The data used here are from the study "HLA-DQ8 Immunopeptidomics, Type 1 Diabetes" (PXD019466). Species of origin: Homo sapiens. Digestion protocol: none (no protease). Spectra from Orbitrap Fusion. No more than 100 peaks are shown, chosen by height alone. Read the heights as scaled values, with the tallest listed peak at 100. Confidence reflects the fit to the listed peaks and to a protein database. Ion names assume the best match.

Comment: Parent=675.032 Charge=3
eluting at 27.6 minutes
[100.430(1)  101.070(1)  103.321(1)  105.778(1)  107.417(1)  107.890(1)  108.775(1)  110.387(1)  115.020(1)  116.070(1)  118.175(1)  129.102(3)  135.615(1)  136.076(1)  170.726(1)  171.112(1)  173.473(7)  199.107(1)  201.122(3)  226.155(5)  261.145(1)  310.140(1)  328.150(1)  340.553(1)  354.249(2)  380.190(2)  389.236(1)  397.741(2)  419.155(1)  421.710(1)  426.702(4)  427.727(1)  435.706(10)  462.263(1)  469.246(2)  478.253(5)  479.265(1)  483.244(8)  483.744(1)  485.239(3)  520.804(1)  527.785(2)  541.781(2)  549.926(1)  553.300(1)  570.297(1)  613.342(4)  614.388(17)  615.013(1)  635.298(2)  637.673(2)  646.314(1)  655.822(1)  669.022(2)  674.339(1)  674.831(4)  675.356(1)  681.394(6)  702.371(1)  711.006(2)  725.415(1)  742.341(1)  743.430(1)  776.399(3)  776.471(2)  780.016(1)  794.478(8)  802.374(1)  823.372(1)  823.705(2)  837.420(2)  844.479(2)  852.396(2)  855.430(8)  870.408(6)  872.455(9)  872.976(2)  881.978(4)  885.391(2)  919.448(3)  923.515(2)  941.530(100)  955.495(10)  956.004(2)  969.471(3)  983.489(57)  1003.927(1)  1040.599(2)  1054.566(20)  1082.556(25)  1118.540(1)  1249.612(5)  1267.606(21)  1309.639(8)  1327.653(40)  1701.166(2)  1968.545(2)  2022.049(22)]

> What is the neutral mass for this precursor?
Take the m/z, subtract 1.00728, multiply what remains by 3, and you get 2022.074 Da.

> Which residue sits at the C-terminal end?
Glutamate, symbol E.

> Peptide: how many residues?
19 residues long.

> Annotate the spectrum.
261.145 y2, 389.236 y3, 614.388 y5, 743.430 y6, 844.479 y7, 941.530 y8, 1040.599 y9, 520.804 y9++, 955.495 y18++, 855.430 b9, 983.489 b10, 1082.556 b11, 541.781 b11++, 881.978 b17++, 725.415 y6-H2O, 923.515 y8-H2O, 462.263 y8-H2O++, 479.265 b4-NH3, 837.420 b9-H2O, 483.244 b10-H2O++, 872.976 b17-H2O++, 1054.566 a11, 669.022 p-H2O+++, 171.112 internal-PT-CO, 199.107 internal-PT, 226.155 internal-PK, 310.140 internal-PTE-H2O, 328.150 internal-PTE, 354.249 internal-PKK, 553.300 internal-PTEPK, 681.394 internal-PTEPKK, 101.070 Q immonium, 483.744 b10-H2O++ M+1, 956.004 y18++ M+1

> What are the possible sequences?
IPERAGSGSQVPTEPKKLE (secure, 99%)
Looks chimeric with: RNTQIYKAQAQTDRESL, charge 3, m/z 674.69; its peaks: 613.342 b5, 776.399 b6, 919.448 y8, 1118.540 y10